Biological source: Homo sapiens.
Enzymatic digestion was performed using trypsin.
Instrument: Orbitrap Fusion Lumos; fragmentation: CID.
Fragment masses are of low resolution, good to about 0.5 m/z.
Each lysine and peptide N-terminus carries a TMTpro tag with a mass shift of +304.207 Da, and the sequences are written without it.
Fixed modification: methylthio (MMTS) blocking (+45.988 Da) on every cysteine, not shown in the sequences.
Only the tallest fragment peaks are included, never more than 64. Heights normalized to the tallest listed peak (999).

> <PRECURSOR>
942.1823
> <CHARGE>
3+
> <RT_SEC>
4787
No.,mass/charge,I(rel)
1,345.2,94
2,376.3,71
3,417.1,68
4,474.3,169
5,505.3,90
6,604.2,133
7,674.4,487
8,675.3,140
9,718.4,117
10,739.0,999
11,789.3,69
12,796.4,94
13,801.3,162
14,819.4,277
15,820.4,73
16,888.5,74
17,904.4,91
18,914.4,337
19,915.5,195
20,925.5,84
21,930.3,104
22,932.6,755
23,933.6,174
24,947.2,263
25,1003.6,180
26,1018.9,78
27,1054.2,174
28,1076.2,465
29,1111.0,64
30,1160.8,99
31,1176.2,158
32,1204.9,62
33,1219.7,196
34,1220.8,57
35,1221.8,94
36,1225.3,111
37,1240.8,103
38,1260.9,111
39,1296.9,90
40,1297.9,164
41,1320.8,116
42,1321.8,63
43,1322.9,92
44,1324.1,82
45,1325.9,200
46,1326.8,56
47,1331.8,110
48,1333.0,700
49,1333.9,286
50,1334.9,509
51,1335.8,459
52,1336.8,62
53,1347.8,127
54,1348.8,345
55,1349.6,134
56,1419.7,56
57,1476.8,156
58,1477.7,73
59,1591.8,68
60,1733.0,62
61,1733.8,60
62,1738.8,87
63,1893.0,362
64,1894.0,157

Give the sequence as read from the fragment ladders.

Taking the precursor at m/z 942.1823 with its charge of 3+, we get a neutral mass of 2823.525 Da.

For the y series, read from the C-terminus and start from water plus a proton (19.018):
y ion 345.2: +326.2 = perhaps Y + Y
y ion 474.3: +129.1 = E
y ion 674.4: +200.1 = a gap that could be A + E, or L/I + S, or T + V
y ion 789.3: +114.9 = D
y ion 1221.8: +432.5 = K(+304.21)
y ion 1320.8: +99.0 = V
y ion 1419.7: +98.9 = V
y ion 1476.8: +57.1 = G
y ion 1591.8: +115.0 = D
y ion 1738.8: +147.0 = F
y ion 1893.0: +154.2 = a gap that could be G + P
Going from the last y ion to the whole peptide (MH+): 931.5 = a stretch of undetermined residues

b series | from N-terminus | start H+ (1.007):
b1 376.3: +375.3 = A with the terminal +304.21
b2 505.3: +129.0 = E
b3 604.2: +98.9 = V
b4 718.4: +114.2 = N
b5 819.4: +101.0 = T
b6 932.6: +113.2 = L/I
b ion 1348.8: +416.2 = a stretch of undetermined residues

So far the sequence reads AEVNTL{154.2}FDGVVKD{200.1}E{326.2}, with masses in place of the unread parts. L stands for leucine or isoleucine, which have the same mass.

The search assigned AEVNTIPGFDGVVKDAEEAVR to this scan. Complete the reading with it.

- PG: calculated 154.074, observed 154.2
- AE: calculated 200.080, observed 200.1
- AVR: calculated 326.207, observed 326.2
The whole peptide comes to 2823.526 Da, against 2823.525 measured.

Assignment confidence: near certain, 99%
Assignments: 345.2 y3, 474.3 y4, 674.4 y6, 789.3 y7, 1221.8 y8, 1320.8 y9, 1419.7 y10, 1476.8 y11, 739.0 y11^2, 1591.8 y12, 796.4 y12^2, 1738.8 y13, 1893.0 y15, 947.2 y15^2, 1003.6 y16^2, 1054.2 y17^2, 1111.0 y18^2, 1160.8 y19^2, 1225.3 y20^2, 376.3 b1, 505.3 b2, 604.2 b3, 718.4 b4, 819.4 b5, 932.6 b6, 1348.8 b10, 1018.9 b14^2, 1076.2 b15^2, 1176.2 b17^2, 1240.8 b18^2, 1325.9 b20^2, 914.4 b6-H2O, 675.3 y6 isotope, 820.4 b5 isotope, 933.6 b6 isotope, 1321.8 y9 isotope, 1349.6 b10 isotope, 1477.7 y11 isotope, 1894.0 y15 isotope